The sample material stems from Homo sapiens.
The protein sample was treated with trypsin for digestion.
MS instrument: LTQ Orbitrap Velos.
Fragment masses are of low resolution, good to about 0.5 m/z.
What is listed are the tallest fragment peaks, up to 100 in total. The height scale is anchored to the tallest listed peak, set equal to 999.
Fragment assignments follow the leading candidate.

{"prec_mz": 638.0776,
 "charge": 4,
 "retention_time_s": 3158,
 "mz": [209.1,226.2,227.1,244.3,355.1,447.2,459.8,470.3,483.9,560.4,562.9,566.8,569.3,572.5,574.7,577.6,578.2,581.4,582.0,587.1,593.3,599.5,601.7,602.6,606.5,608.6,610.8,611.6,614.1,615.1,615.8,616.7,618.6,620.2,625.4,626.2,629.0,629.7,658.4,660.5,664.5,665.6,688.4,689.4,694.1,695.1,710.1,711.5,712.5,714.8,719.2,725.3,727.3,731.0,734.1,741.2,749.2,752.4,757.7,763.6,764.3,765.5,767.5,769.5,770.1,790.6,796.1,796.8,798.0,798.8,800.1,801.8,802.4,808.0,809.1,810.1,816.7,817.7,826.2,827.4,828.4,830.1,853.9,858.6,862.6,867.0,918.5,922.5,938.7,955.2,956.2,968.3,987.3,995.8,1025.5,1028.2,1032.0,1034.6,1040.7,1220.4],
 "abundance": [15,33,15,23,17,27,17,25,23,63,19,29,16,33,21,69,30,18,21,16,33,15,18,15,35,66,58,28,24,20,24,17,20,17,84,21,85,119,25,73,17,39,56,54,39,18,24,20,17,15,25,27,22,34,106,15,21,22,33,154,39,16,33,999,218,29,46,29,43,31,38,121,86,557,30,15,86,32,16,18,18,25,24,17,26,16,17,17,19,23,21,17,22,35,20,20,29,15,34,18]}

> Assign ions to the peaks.
447.2 (y4); 610.8 (y11++); 660.5 (y12++); 734.1 (y13++); 798.0 (y14++); 862.6 (y15++); 1040.7 (y18++); 769.5 (y20+++); 808.0 (y21+++); 470.3 (b4); 727.3 (b6); 816.7 (b14++); 226.2 (b2-H2O); 763.6 (b20+++ or y20-H2O+++); 801.8 (b21+++ or y21-H2O+++)

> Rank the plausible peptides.
KDPEQEVEKFVTSNTQELGKDK - very high

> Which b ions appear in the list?
b4, b6 and b14.

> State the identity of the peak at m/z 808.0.
Peak at m/z 808.0, assigned y21+++: the last 21 residues (DPEQEVEKFVTSNTQELGKDK), charge 3+.